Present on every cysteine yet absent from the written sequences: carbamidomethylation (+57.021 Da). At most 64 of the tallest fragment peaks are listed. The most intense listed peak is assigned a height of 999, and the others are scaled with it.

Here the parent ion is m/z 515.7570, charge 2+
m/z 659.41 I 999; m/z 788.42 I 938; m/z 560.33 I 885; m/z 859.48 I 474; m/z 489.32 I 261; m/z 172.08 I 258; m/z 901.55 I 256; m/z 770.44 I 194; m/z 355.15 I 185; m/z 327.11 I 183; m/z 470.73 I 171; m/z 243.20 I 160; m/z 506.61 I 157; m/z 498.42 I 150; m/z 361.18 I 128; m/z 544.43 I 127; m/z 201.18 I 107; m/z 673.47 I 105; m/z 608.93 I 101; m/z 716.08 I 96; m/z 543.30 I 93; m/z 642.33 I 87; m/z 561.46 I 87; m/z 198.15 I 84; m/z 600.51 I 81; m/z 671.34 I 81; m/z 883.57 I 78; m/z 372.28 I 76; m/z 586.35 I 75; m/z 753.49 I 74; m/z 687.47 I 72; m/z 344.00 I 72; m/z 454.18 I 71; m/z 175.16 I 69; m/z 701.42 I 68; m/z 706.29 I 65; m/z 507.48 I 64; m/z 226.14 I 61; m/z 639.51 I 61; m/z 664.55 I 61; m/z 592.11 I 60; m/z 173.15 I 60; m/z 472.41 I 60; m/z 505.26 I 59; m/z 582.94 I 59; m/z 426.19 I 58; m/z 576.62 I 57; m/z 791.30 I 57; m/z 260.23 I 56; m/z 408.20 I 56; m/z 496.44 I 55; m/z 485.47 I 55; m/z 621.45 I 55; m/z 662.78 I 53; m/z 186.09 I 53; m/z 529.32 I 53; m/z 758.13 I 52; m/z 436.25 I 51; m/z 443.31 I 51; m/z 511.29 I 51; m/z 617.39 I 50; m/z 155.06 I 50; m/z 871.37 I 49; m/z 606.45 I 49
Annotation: y1 at 175.16, y2 at 361.18, y3 at 489.32, y4 at 560.33, y5 at 659.41, y6 at 788.42, y7 at 859.48, b2 at 172.08, b3 at 243.20, b4 at 372.28, y4-NH3 at 543.30, y6-H2O at 770.44, b2-NH3 at 155.06, b3-NH3 at 226.14, b4-NH3 at 355.15, b5-NH3 at 454.18, y5-NH3 or a7 at 642.33, parent-H2O^2 at 506.61, y4 M+1 at 561.46
Likeliest peptide: GNAEVAQWR
Confidence in the match: 0.99
Molecular formula: C44H67N15O14
Theoretical neutral mass: 1029.4992 Da
Precursor mass error: +0.2 ppm
Explained intensity: 60%
Taxon: Pogona vitticeps
Residues the ladder does not order: G1-N2

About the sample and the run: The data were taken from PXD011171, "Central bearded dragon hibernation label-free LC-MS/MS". Sample origin: Pogona vitticeps. The sample was digested using trypsin. The mass spectrometer used for acquisition was Orbitrap Fusion Lumos. Fragment masses are of low resolution, good to about 0.5 m/z.